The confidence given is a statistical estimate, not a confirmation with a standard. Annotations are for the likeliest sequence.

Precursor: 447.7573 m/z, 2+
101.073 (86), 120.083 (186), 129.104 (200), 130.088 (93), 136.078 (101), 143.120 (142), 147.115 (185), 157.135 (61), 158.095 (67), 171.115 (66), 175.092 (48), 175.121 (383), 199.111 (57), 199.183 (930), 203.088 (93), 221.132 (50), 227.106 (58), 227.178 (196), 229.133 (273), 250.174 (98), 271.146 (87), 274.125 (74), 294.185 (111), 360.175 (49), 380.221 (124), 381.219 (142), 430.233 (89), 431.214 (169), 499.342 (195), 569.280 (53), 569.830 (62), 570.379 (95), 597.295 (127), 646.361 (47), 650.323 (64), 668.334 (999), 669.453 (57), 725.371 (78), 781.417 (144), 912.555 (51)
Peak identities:
- 668.33: y6
- 199.18: a2
- 129.10: y1-H2O
- 227.18: b2
- 120.08: Imm-F
- 147.12: y1
- 781.42: y7
- 381.22: y3
- 597.30: y5
- 294.19: y2
- 130.09: y1-NH3
- 650.32: y6-H2O
Leading candidate: LIASESFK
ID confidence: very high, 99%
Close rivals: nothing close
PTMs: none
Formula: C41H67N9O13
Theoretical neutral mass: 893.4858 Da
Explained intensity: 55%
Bonds covered: 6 of 7
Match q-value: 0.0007
Precursor neutral mass: 893.500 Da
Residues whose order the peaks leave open: S4-E5

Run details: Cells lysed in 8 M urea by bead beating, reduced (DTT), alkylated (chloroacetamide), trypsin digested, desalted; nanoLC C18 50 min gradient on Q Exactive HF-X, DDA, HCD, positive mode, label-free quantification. Recorded for this sample: material: bacterial cells; medium: meat simulation medium; time: exponential growth phase. Proteolysis: trypsin. Instrument used: Q Exactive HF-X. Fragmentation used: HCD.